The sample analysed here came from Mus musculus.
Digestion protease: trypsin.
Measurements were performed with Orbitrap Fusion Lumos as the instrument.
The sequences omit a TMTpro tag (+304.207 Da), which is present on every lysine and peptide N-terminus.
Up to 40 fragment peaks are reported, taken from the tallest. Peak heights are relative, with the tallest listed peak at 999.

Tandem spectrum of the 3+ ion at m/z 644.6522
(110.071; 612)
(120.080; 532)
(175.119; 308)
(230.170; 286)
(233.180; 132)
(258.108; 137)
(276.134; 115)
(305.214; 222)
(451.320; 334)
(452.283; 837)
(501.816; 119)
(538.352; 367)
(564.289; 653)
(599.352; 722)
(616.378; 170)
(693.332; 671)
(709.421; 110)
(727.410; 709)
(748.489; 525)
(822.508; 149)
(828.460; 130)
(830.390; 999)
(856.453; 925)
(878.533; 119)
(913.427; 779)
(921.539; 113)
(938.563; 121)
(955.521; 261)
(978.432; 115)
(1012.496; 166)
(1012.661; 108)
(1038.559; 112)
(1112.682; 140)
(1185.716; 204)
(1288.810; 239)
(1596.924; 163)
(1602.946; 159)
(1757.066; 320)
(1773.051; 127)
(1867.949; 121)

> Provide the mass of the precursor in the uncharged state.
By the relation M = (m/z − 1.00728) × 3, M is 1930.935 Da.

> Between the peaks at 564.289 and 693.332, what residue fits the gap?
The residue mass of glutamate (E) is 129.043, which matches the gap of 129.043.

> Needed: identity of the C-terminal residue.
It is arginine (R).

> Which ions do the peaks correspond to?
175.119 y1 +R
564.289 y4 +FQN
693.332 y5 +E
830.390 y6 +H
452.283 b1 +F
599.352 b2 +F
727.410 b3 +Q
856.453 b4 +E
955.521 b5 +V
913.427 y7-CH4SO
1012.496 y8-CH4SO
1038.559 b6-CH4SO
828.460 a4
258.108 QE internal
276.134 FQ internal
110.071 immonium H
120.080 immonium F
305.214 whole tag

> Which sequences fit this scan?
FFQEVM[Oxidation]HEFQNR (near certain)

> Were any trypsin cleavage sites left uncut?
No.

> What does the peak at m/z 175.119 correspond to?
At m/z 175.119: y1, corresponding to the last residue (R), charge 1+.